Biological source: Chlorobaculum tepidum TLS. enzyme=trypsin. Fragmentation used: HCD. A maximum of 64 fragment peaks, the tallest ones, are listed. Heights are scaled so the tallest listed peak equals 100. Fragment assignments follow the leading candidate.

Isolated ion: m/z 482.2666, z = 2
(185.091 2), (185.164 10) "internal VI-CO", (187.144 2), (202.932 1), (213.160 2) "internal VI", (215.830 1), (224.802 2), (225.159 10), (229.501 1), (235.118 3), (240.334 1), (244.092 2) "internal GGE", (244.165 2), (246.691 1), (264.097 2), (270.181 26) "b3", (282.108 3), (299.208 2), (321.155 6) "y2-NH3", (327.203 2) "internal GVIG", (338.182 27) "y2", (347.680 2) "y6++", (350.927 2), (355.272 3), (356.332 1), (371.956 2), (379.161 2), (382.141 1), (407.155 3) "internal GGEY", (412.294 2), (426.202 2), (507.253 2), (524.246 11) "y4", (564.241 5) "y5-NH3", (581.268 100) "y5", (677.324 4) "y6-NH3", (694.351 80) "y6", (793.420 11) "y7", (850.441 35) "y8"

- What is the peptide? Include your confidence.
  LGVIGGEYR
Conf.: secure

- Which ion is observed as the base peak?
  The ion y5 gives the peak at m/z 581.268; it corresponds to the last 5 residues (GGEYR), charge 1+.

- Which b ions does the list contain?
  b3.

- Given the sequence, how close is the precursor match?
  Expected m/z 482.2665; deviation +0.1 ppm.

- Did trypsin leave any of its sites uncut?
  The peptide contains none.